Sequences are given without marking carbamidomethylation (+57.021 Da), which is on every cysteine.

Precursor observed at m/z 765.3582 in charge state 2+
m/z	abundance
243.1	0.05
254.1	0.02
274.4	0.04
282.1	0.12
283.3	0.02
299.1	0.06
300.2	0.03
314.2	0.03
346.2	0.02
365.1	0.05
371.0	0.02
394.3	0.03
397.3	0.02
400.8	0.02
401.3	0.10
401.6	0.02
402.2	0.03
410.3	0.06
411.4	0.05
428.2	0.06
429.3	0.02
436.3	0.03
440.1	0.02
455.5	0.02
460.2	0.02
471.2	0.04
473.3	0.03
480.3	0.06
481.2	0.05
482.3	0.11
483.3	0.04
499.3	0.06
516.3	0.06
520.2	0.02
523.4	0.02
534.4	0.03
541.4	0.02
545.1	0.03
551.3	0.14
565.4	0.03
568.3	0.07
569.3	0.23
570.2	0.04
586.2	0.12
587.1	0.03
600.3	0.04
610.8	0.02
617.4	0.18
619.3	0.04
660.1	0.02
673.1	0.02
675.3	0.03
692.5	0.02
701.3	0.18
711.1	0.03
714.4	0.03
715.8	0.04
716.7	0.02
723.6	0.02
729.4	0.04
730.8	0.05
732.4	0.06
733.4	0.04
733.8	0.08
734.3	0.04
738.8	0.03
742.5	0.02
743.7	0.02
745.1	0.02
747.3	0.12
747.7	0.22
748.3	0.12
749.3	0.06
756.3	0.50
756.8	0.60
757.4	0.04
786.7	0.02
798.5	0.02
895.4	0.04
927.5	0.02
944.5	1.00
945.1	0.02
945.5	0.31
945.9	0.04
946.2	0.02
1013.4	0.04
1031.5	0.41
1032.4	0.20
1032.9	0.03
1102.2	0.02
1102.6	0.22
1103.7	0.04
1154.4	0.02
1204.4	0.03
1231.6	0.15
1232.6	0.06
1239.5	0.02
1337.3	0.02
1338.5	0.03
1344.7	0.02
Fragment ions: {"274.4": "y2+", "516.3": "y4+", "617.4": "y5+", "732.4": "y6+", "944.5": "y8+", "1031.5": "y9+", "1102.6": "y10+", "1231.6": "y11+", "701.3": "y13++", "299.1": "b3+", "428.2": "b4+", "586.2": "b6+", "798.5": "b8+", "600.3": "y5-NH3+", "714.4": "y6-H2O+", "927.5": "y8-NH3+", "1013.4": "y9-H2O+", "282.1": "b3-NH3+", "410.3": "b4-H2O+", "482.3": "b5-NH3+", "568.3": "b6-H2O+", "569.3": "b6-NH3+", "895.4": "b9-H2O+", "756.8": "precursor-H2O++", "429.3": "b4+ isotope", "483.3": "b5-NH3+ isotope", "570.2": "b6-NH3+ isotope", "587.1": "b6+ isotope", "1032.4": "y9+ isotope", "1103.7": "y10+ isotope", "1232.6": "y11+ isotope"}
Plausible peptides: {"QGLEASPDDTNQVR": "almost certain, 99%"}
Modified residues: none
Monoisotopic mass: 1528.7118 Da
Error: -6.5 ppm
Explained intensity: 56%
Bonds covered: 9 of 13
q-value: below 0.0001
Protein match: Mannosyltransferase (AB1Y20_017090, A0AB34I9Z0)
Position in protein: 286-299
Protein's organism: Prymnesium parvum
Neutral mass: 1528.702 Da

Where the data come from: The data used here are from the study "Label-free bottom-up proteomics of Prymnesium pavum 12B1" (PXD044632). Origin (species): Prymnesium parvum. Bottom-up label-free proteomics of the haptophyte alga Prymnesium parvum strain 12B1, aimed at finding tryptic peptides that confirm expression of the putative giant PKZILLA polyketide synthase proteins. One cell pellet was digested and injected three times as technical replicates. Sample details: strain: 12B1; material: lyophilized cell pellet; extract: tryptic peptides (urea/SDS lysate). enzyme=trypsin. Data were collected with CID fragmentation on Orbitrap Fusion. Fragment tolerance: 0.5 m/z.